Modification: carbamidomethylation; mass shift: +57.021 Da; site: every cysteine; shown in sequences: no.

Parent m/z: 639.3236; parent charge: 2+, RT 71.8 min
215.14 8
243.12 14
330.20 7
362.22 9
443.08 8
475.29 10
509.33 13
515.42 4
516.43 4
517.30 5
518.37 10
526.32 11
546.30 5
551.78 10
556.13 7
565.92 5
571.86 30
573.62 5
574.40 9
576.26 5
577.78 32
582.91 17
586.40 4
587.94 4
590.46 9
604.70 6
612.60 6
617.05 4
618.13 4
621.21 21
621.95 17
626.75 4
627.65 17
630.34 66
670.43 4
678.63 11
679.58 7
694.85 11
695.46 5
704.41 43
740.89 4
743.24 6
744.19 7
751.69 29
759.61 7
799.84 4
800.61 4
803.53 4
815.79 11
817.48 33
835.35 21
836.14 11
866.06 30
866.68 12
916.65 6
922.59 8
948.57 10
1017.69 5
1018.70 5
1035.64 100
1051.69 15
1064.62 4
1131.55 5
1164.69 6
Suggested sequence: IESMLNDINTK - secure
Formula: C53H92N14O20S; Precursor error: -0.5 ppm; Cleavages seen: 9 of 10; Protein: Uncharacterized protein (NWMN_2332, A0A0H3KAC7); Observed mass: 1276.633 Da
Identified fragments: 362.22 [y3]; 475.29 [y4]; 590.46 [y5]; 704.41 [y6]; 817.48 [y7]; 948.57 [y8]; 1035.64 [y9]; 518.37 [y9^2+]; 1164.69 [y10]; 582.91 [y10^2+]; 243.12 [b2]; 330.20 [b3]; 574.40 [b5]; 803.53 [b7]; 1131.55 [b10]; 1017.69 [y9-H2O]; 509.33 [y9-H2O^2+]; 670.43 [b6-H2O]; 215.14 [a2]; 546.30 [a5]; 630.34 [prec-H2O^2+]

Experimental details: Taxon: Staphylococcus aureus subsp. aureus str. Newman. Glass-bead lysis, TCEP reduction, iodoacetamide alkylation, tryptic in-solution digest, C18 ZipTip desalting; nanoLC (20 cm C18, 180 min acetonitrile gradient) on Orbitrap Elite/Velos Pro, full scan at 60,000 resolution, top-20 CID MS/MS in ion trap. Enzyme: trypsin. Fragmentation was carried out by CID. Fragment masses are of low resolution, good to about 0.5 m/z.